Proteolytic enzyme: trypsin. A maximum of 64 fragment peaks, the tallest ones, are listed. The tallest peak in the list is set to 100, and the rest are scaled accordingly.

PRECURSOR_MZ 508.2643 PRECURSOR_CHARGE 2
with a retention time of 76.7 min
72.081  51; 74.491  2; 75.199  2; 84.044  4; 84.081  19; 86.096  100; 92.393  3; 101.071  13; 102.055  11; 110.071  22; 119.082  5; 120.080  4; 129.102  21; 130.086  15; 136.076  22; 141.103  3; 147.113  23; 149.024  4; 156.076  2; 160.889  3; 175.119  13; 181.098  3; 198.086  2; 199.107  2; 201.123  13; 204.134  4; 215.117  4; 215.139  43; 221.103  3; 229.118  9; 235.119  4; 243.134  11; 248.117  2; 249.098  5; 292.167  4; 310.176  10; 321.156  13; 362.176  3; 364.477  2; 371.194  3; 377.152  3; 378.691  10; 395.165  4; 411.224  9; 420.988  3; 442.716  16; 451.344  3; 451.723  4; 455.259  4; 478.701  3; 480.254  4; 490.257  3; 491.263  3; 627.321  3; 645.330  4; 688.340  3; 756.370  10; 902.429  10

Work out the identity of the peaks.
84.044	E-H2O immonium
84.081	K-NH3 immonium
86.096	L/I immonium
101.071	Q immonium
102.055	E immonium
110.071	H immonium
129.102	y1-H2O
130.086	y1-NH3
136.076	Y immonium
147.113	y1
181.098	int PT-H2O
199.107	int PT
215.139	a2
235.119	int HP
243.134	b2
292.167	y2-H2O
310.176	y2
371.194	b3
378.691	y6-NH3++
395.165	int EQH
411.224	y3
442.716	y7-H2O++
451.723	y7++
627.321	y5-H2O
645.330	y5
688.340	b6-H2O
756.370	y6-NH3
902.429	y7

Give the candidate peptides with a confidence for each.
IEQHPTYK
Match probability: 0.98
Lower-ranked matches: -

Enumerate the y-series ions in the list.
y1, y2, y3, y5 and y7.